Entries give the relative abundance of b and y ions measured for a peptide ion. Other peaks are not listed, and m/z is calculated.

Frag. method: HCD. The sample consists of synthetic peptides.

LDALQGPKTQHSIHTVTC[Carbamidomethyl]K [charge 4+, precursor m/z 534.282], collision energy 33
(147.113 56) = y_1
(229.118 43) = b_2
(300.155 17) = b_3
(307.143 20) = y_2
(408.191 21) = y_3
(507.260 18) = y_4
(512.937 17) = y_13^3+
(531.944 18) = y_14^3+
(541.774 20) = y_9^2+
(574.630 18) = y_15^3+
(608.307 27) = y_5
(612.325 31) = y_16^3+
(636.004 54) = y_17^3+
(674.346 100) = y_18^3+
(745.366 30) = y_6
(768.901 18) = y_13^2+
(797.412 28) = y_14^2+
(861.441 16) = y_15^2+

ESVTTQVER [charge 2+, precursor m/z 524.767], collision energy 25
(175.119 10) = y_1
(217.082 12) = b_2
(266.148 1) = y_4^2+
(304.162 17) = y_2
(316.150 5) = b_3
(316.672 4) = y_5^2+
(367.196 17) = y_6^2+
(403.230 28) = y_3
(416.730 8) = y_7^2+
(417.198 3) = b_4
(460.246 1) = y_8^2+
(518.246 1) = b_5
(531.289 48) = y_4
(632.336 75) = y_5
(646.304 1) = b_6
(733.384 100) = y_6
(745.373 1) = b_7
(832.452 24) = y_7
(919.484 4) = y_8

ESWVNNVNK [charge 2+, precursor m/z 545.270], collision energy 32
(147.113 11) = y_1
(217.082 8) = b_2
(261.156 39) = y_2
(344.193 1) = y_6^2+
(360.224 13) = y_3
(403.161 6) = b_3
(437.233 6) = y_7^2+
(474.267 20) = y_4
(480.749 1) = y_8^2+
(502.230 1) = b_4
(588.310 100) = y_5
(687.378 74) = y_6
(873.458 22) = y_7
(960.490 5) = y_8

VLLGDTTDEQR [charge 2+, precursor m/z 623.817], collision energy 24
(175.119 12) = y_1
(213.160 100) = b_2
(303.178 5) = y_2
(326.244 18) = b_3
(383.265 5) = b_4
(432.220 8) = y_3
(498.292 4) = b_5
(517.741 83) = y_9^2+
(547.247 7) = y_4
(574.283 27) = y_10^2+
(648.295 13) = y_5
(749.342 17) = y_6
(864.369 13) = y_7
(921.391 67) = y_8
(1034.475 65) = y_9

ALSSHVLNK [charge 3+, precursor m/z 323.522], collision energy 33
(147.113 72) = y_1
(185.128 18) = b_2
(261.156 100) = y_2
(305.687 85) = y_5^2+
(349.203 32) = y_6^2+
(374.240 72) = y_3
(392.719 27) = y_7^2+
(473.308 71) = y_4
(610.367 27) = y_5
(697.399 11) = y_6
(784.431 13) = y_7